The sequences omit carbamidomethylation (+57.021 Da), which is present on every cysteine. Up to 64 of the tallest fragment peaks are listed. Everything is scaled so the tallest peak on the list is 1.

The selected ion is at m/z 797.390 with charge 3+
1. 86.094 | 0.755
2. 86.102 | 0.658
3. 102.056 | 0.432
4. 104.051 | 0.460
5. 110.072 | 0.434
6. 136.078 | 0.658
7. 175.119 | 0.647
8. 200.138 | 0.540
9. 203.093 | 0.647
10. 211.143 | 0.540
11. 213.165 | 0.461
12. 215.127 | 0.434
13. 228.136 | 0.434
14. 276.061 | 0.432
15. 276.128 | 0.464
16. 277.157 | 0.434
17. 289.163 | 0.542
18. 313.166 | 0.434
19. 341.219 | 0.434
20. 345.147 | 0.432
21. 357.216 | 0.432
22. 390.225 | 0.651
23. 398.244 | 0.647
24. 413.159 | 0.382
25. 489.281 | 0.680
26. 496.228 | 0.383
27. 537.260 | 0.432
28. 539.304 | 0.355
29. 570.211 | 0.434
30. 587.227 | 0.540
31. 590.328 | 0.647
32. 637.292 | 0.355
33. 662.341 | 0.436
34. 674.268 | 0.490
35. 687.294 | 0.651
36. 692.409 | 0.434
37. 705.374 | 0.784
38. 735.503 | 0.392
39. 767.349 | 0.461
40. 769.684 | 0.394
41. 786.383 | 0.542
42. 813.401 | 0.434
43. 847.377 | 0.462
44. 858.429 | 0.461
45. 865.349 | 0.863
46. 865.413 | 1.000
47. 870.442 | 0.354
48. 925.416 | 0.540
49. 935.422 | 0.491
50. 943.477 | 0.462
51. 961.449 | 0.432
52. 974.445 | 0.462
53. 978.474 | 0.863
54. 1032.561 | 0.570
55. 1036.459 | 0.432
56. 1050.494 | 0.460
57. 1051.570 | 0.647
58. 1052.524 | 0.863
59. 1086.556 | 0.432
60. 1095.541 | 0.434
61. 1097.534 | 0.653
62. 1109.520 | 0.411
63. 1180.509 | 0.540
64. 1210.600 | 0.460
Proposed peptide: NLLGLLDNDEIMALCDTVTNR, 90%
Modified residues: only the fixed ones
Calculated monoisotopic mass: 2389.1617 Da
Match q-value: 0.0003
From protein: Uncharacterized protein C3orf38 (C3orf38, Q5JPI3)
Species: Homo sapiens
Order not fixed by the main ion series: N1-L2, L5-E10, I11-A13, L14-D16, V18-T19
Peak labels: 175.119: y1 | 289.163: y2 | 489.281: y4 | 590.328: y5 | 978.474: y8 | 228.136: b2 | 341.219: b3 | 398.244: b4 | 1097.534: b10 | 847.377: y7-H2O | 961.449: y8-NH3 | 200.138: a2 | 86.094: imm L/I | 102.056: imm E | 104.051: imm M

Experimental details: Organism of origin: Homo sapiens. Recorded for this sample: material: induced pluripotent stem cells; strain: 32R1-P32. The proteins had been digested by trypsin. For these measurements the instrument was TripleTOF 5600.